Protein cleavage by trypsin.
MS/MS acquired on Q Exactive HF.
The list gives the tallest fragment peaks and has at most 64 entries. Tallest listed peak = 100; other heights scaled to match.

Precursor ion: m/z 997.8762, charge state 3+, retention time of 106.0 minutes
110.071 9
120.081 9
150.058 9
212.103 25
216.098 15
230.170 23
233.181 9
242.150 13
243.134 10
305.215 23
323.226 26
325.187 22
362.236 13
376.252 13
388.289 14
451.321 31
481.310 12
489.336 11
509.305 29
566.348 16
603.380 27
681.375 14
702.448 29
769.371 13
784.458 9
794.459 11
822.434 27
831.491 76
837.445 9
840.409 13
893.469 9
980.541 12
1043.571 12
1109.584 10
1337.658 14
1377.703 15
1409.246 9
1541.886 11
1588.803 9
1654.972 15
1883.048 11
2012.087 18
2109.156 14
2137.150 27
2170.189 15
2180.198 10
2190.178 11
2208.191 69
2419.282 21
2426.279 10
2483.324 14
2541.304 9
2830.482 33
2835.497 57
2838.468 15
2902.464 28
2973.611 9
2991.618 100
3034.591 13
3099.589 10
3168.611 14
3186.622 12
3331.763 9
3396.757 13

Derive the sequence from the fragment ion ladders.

Converting the precursor at m/z 997.8762 (3+) to neutral mass gives 2990.607 Da.

y series, C-terminal end first, starting from the mass of water plus a proton (19.018):
y1 451.321: +432.303 = K(+304.21)
y2 566.348: +115.027 = D
y3 681.375: +115.027 = D
y4 794.459: +113.084 = L/I
y5 980.541: +186.082 = W
y6 1109.584: +129.043 = E
y7 1541.886: +432.302 = K(+304.21)
y8 1654.972: +113.086 = L/I
y? 2170.189: +515.217 = residues not identified by this step
y? 2483.324: +313.135 = residues not identified by this step
Taking the last y ion from MH+ leaves 508.29 = a gap that could be F + G, after taking off the terminal +304.21

b ions, from the N-terminus, starting at a proton (1.007):
b1 362.236: +361.229 = G with the terminal +304.21
b2 509.305: +147.069 = F
b? 822.434: +313.129 = residues not identified by this step
b? 893.469: +71.035 = A
b? 1337.658: +444.189 = residues not identified by this step
b? 1883.048: +545.390 = a gap that could be K(+304.21) + L/I
b? 2012.087: +129.039 = E
b? 2426.279: +414.192 = residues not identified by this step
b? 2541.304: +115.025 = D
From: last b ion; to: whole peptide (MH+ - H2O); difference: 432.30 = K(+304.21)

That gives (tmtpro)-GF[313.129]A[444.189]LK(tmtpro)EWLDDK(tmtpro); these steps do not settle the rest. Each L may be isoleucine.

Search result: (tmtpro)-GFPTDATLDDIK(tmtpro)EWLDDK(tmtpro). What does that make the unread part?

PTD accounts for the 313.129 gap (calc. 313.127).
TLDD accounts for the 444.189 gap (calc. 444.186).
Whole peptide: calculated 2990.606 Da, measured 2990.607.

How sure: secure, 99%
Marked peaks:
  120.081 F immonium
  305.215 tag ion
  362.236 b1
  451.321 y1
  481.310 a2
  509.305 b2
  566.348 y2
  681.375 y3
  794.459 y4
  822.434 b5
  893.469 b6
  980.541 y5
  1109.584 y6
  1337.658 b10
  1541.886 y7
  1654.972 y8
  1883.048 b12
  2012.087 b13
  2170.189 y13
  2426.279 b16
  2483.324 y16
  2541.304 b17
  2991.618 precursor